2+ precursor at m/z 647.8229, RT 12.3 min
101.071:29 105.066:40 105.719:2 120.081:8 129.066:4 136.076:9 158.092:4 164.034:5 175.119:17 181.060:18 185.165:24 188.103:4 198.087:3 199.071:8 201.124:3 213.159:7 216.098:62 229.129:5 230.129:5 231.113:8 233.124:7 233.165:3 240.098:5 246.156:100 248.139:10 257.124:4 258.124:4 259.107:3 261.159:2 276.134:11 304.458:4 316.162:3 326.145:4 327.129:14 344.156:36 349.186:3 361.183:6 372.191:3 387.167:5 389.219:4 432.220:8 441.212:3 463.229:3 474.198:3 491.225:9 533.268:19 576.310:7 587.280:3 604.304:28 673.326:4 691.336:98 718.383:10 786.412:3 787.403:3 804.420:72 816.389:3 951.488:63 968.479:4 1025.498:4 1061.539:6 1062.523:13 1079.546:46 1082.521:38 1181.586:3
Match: SQQFLSATADAR, probability 99%
Mods: none; Precursor mass error: -0.1 ppm; Explained intensity: 76%; Bond coverage: 10 of 11; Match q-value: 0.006; Protein: Gas vesicle protein GvpC (gvpC, A0ACC7S114); Residues: 158-169; Termini: one end was not made by the enzyme
Peak assignments:
mz,ion
175.119,y1 +R
246.156,y2 +A
361.183,y3 +D
432.220,y4 +A
533.268,y5 +T
804.420,y8 +LSA
951.488,y9 +F
1079.546,y10 +Q
216.098,b2 +SQ
344.156,b3 +Q
491.225,b4 +F
604.304,b5 +L
691.336,b6 +S
158.092,y1-NH3
229.129,y2-NH3
786.412,y8-H2O
1061.539,y10-H2O
1062.523,y10-NH3
198.087,b2-H2O
199.071,b2-NH3
326.145,b3-H2O
327.129,b3-NH3
474.198,b4-NH3
587.280,b5-NH3
673.326,b6-H2O
188.103,a2
316.162,a3
463.229,a4
576.310,a5
201.124,internal LS
233.165,internal FL-CO
248.139,internal QF-CO
257.124,internal QQ
261.159,internal FL
276.134,internal QF
389.219,internal QFL
101.071,immonium Q
120.081,immonium F

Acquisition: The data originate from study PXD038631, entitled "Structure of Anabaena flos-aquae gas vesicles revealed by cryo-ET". The material is from Dolichospermum flos-aquae 04-10. Conditions of this sample: material: purified gas vesicles; treatment: cross-linker BS3. Protease used: trypsin. Precursors were fragmented using HCD; instrument: Q Exactive HF.